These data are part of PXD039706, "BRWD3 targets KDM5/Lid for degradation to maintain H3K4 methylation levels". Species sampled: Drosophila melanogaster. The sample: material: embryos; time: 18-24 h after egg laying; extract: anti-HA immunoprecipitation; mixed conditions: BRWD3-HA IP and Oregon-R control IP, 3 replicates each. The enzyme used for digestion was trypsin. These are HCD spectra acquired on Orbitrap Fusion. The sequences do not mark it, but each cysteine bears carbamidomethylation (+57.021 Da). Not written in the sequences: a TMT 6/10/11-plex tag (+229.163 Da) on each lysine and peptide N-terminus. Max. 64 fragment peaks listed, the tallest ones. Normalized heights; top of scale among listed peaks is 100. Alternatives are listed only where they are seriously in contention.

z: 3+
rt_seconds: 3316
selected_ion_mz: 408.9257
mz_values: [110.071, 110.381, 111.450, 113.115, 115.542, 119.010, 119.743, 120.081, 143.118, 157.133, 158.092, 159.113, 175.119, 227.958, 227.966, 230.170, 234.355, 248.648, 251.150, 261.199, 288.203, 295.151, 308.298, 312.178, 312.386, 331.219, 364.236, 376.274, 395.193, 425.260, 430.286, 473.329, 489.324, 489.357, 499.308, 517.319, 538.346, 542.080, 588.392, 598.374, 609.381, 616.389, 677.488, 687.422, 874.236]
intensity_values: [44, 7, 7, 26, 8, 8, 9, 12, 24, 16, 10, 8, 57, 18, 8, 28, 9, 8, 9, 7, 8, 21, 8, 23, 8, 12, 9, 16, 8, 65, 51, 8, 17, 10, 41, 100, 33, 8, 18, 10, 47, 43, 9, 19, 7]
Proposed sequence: TVSVALLHR
Estimated confidence: 99%
Competing matches: none found
Mods: only the fixed ones
Chemical formula: C52[13C]4H98N15[15N]O14
Theoretical neutral mass: 1223.7553 Da
Mass error: -0.0 ppm
Share of listed intensity explained: 71%
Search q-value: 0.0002
Precursor neutral mass: 1223.755 Da
Order taken from the database: none
Marked peaks: 110.071: imm. H, 158.092: y(1)-17, 175.119: y(1), 230.170: intact tag, 251.150: internal-LH, 295.151: y(2)-17, 312.178: y(2), 331.219: b(1), 364.236: internal-LLH, 425.260: y(3), 430.286: b(2), 489.324: a(3), 499.308: b(3)-18, 517.319: b(3), 538.346: y(4), 588.392: a(4), 598.374: b(4)-18, 609.381: y(5), 616.389: b(4), 687.422: b(5)